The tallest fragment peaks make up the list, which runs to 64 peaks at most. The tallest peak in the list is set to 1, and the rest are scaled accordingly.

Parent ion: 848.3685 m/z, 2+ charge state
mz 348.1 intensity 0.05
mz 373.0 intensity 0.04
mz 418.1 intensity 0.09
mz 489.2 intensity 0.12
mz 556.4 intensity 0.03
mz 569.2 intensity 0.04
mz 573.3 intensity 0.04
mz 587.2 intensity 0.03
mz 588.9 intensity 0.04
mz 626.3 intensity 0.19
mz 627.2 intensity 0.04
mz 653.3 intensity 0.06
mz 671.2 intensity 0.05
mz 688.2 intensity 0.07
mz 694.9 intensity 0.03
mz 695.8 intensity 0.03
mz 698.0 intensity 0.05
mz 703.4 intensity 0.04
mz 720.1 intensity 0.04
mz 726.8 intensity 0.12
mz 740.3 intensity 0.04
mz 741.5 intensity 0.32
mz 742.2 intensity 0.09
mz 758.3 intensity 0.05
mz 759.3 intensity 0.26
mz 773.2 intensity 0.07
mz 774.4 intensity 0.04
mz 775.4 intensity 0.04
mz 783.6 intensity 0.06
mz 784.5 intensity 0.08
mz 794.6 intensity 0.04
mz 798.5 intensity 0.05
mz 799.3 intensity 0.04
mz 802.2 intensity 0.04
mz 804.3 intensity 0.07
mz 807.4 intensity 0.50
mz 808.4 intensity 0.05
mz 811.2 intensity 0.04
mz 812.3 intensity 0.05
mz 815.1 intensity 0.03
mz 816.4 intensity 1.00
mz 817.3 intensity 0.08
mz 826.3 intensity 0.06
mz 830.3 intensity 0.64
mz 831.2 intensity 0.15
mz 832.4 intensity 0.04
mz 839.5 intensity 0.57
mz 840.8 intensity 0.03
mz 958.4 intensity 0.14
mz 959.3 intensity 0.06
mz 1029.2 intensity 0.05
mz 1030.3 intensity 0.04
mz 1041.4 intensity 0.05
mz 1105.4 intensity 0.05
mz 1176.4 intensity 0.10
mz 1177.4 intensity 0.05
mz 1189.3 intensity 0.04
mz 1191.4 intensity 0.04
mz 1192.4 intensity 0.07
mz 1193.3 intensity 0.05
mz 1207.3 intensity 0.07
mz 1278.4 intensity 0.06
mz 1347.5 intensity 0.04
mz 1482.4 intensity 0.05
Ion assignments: 418.1: y3 +GWR, 489.2: y4 +A, 626.3: y5 +H, 773.2: y6 +F, 830.3: y7 +G, 958.4: y8 +Q, 1105.4: y9 +M[Oxidation], 1176.4: y10 +A, 653.3: y11++ +E, 726.8: y12++ +F, 1207.3: b10, 1278.4: b11 +A, 812.3: y7-H2O, 373.0: b3-H2O, 573.3: b5-H2O, 720.1: b6-H2O, 1189.3: b10-H2O, 839.5: p-H2O++, 627.2: y5 isotope, 774.4: y6 isotope, 831.2: y7 isotope, 959.3: y8 isotope, 1177.4: y10 isotope
Possible peptides:
  ENFEAM[Oxidation]QGFHAGWR | 99%
Modified residues: oxidation on M6; Calculated monoisotopic mass: 1694.7260 Da; Precursor mass error: -2.1 ppm; Share of listed intensity explained: 42%; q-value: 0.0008; Protein's organism: Escherichia coli; Neutral mass: 1694.722 Da; Order taken from the database: E1-N2, G12-R14

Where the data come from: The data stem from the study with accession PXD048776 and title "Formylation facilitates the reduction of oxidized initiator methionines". The sample analysed here came from Escherichia coli. Sample details: method: C18 nanoLC, Orbitrap Fusion Lumos, positive mode, DDA CID. Enzymatic digestion was performed using trypsin. The technique used to fragment the peptides was CID. The fragment scans are low resolution (about ±0.5 m/z).